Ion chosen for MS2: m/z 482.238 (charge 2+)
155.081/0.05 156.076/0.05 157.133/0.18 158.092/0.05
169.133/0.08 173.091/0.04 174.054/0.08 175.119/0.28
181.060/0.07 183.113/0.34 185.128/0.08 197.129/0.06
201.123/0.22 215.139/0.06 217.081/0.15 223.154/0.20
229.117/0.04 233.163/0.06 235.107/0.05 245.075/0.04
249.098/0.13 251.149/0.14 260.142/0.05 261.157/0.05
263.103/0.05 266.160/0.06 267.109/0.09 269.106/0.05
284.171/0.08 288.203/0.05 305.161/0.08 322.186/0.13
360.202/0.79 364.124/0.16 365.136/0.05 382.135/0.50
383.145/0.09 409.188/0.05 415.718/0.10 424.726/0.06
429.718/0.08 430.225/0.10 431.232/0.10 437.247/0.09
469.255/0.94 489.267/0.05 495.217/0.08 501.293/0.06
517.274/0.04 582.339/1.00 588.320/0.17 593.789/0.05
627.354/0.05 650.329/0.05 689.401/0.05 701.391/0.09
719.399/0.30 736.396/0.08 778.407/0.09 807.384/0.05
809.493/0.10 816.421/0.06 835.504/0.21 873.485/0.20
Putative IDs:
1) DEHIFFR | 99%
Explained intensity: 59% | Bond coverage: 6 of 6 | Species: Aquifex aeolicus | Measured neutral mass: 962.461 Da | Stretches of unproven order: none
Peak annotations:
ion	m/z
y1+	175.119
y2+	322.186
y3+	469.255
y4+	582.339
y5+	719.399
y5++	360.202
y6++	424.726
b2+	245.075
b3+	382.135
b4+	495.217
y1-NH3+	158.092
y2-NH3+	305.161
y6-H2O++	415.718
b3-H2O+	364.124
a2+	217.081
internal-HI-CO	223.154
internal-IF-CO	233.163
internal-EH-H2O	249.098
internal-HI	251.149
internal-IF	261.157
internal-EH	267.109

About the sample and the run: Derived from Aquifex aeolicus. Experimental condition: strain: VF5; material: cells; medium: SME mineral medium with thiosulfate under H2/CO2; time: late exponential phase; extract: total protein extract (5% SDS), S-Trap digestion. Cleaved with trypsin. Tandem mass spectra were obtained on Q Exactive by means of HCD fragmentation.